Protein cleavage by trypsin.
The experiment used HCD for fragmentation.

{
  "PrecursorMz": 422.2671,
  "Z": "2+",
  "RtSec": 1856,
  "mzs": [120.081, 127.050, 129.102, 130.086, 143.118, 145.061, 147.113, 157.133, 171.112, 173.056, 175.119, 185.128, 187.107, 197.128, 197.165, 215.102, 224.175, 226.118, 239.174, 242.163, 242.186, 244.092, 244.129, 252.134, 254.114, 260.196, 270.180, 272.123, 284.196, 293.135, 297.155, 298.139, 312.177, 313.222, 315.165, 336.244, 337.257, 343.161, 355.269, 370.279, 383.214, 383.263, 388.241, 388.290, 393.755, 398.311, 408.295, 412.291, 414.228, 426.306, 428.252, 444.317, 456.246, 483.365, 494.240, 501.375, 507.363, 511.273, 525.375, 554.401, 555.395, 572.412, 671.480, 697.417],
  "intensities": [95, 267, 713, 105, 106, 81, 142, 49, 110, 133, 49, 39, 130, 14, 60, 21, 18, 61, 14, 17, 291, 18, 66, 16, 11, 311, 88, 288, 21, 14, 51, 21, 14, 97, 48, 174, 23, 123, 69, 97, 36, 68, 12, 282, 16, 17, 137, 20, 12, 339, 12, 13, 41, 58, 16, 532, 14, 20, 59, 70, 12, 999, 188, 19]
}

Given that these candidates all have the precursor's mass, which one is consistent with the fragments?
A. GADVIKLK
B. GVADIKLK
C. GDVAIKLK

Choice C, GDVAIKLK.

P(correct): 99%
Peak labels: 572.412 = y5; 129.102 = y1-H2O; 501.375 = y4; 426.306 = AIKL internal; 260.196 = y2; 242.186 = y2-H2O; 272.123 = b3; 388.290 = y3; 671.480 = y6; 336.244 = y6++; 147.113 = y1; 173.056 = b2; 187.107 = DV-CO internal; 343.161 = b4; 171.112 = VA internal; 143.118 = VA-CO internal; 130.086 = y1-NH3; 313.222 = AIK internal; 370.279 = y3-H2O; 145.061 = a2; 355.269 = IKL internal; 244.129 = a3; 483.365 = y4-H2O; 157.133 = AI-CO internal; 315.165 = a4; 456.246 = b5; 185.128 = AI internal; 284.196 = VAI internal; 215.102 = DV internal; 412.291 = VAIK internal; 697.417 = b7; 393.755 = y7++; 428.252 = a5; 254.114 = b3-H2O